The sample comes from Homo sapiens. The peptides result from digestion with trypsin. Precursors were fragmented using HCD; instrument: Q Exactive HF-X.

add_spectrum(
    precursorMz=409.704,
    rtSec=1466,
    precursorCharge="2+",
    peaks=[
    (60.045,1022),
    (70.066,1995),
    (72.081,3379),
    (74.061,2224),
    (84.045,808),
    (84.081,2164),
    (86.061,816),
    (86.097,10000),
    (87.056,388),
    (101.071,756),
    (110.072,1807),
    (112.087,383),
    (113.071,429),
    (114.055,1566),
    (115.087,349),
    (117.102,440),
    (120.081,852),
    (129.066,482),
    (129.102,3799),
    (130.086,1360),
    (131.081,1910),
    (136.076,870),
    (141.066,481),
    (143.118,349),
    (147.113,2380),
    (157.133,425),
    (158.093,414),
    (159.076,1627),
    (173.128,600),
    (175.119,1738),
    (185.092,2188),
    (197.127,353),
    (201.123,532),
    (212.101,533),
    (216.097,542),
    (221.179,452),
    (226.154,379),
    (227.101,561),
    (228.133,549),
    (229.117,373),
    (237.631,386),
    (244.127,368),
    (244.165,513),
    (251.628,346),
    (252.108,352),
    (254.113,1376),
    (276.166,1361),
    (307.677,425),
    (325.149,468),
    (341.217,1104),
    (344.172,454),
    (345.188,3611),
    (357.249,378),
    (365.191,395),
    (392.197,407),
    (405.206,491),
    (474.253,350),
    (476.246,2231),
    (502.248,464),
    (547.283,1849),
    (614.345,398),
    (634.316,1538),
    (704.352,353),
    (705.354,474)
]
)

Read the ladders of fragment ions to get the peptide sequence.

The precursor at m/z 409.704, charge 2+, has a neutral mass of 817.393 Da.

y ladder from the C-terminus, baseline water + proton = 19.018:
y1 175.119: +156.101 = R
y2 276.166: +101.047 = T
y3 405.206: +129.040 = E
y4 476.246: +71.040 = A
y5 547.283: +71.037 = A
y6 634.316: +87.033 = S
y7 705.354: +71.038 = A
Last y ion to whole peptide (MH+): 113.05 = A with the terminal +42.01

b series read N-terminus first; origin at a proton (1.007):
b1 114.055: +113.048 = A with the terminal +42.01
b2 185.092: +71.037 = A

Match: [Acetyl]-AASAAETR, calculated mass 817.393 Da.

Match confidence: near certain, 99%
Peaks accounted for: 476.25 (y4), 74.06 (T immonium), 185.09 (b2), 547.28 (y5), 175.12 (y1), 114.06 (b1), 634.32 (y6), 254.11 (b3-H2O), 276.17 (y2), 60.05 (S immonium), 86.06 (a1), 84.05 (E-H2O immonium), 405.21 (y3), 705.35 (y7), 325.15 (b4-H2O), 344.17 (y7-H2O²⁺), 158.09 (y1-NH3), 112.09 (R-NH3 immonium), 244.13 (a3)